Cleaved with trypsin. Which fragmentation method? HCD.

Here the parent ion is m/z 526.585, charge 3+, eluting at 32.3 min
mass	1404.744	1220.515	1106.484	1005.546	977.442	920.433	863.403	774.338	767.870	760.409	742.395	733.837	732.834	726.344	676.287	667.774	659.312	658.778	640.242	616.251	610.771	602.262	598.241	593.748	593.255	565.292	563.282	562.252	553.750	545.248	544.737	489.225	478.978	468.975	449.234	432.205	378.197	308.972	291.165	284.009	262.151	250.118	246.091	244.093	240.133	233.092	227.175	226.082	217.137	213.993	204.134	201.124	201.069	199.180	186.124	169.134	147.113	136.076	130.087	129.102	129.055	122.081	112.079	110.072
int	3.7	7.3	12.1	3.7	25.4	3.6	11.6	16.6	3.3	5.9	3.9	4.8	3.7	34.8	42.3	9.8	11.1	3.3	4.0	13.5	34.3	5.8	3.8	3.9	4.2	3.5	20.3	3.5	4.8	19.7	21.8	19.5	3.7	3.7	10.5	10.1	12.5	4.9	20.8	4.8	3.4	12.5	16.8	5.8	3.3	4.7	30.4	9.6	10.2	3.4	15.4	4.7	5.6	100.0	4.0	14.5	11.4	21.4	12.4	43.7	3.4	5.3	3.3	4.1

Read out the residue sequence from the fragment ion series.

At charge 3+, a precursor m/z of 526.585 gives a neutral mass of 1576.733 Da.

y series, read from the C-terminus, starting from water plus a proton (19.018):
y1 147.113: +128.095 = K
y2 204.134: +57.021 = G
y3 291.165: +87.031 = S
y4 378.197: +87.032 = S
y5 449.234: +71.037 = A
y6 563.282: +114.048 = N
y7 726.344: +163.062 = Y
y8 863.403: +137.059 = H
y9 920.433: +57.030 = G
y10 977.442: +57.009 = G
y11 1106.484: +129.042 = E
y12 1220.515: +114.031 = N
Final y -> MH+: 357.23 = a gap (residues unknown)

Result: <357.23>NEGGHYNASSGK, incomplete where a mass is shown.

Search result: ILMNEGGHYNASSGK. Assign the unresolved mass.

The gap of 357.23 is ILM, calculated 357.209.
The whole peptide comes to 1576.730 Da, against 1576.733 measured.

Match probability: 0.99
Fragment assignments: 110.072 imm(H) | 129.102 y_1-H2O | 130.087 y_1-NH3 | 136.076 imm(Y) | 147.113 y_1 | 186.124 y_2-H2O | 199.180 a_2 | 204.134 y_2 | 226.082 int. NE-H2O | 227.175 b_2 | 244.093 int. NE | 246.091 int. MN | 291.165 y_3 | 378.197 y_4 | 432.205 y_8++ | 449.234 y_5 | 489.225 y_10++ | 544.737 y_11-H2O++ | 553.750 y_11++ | 563.282 y_6 | 602.262 y_12-NH3++ | 610.771 y_12++ | 667.774 y_13-NH3++ | 676.287 y_13++ | 726.344 y_7 | 732.834 y_14++ | 863.403 y_8 | 920.433 y_9 | 977.442 y_10 | 1106.484 y_11 | 1220.515 y_12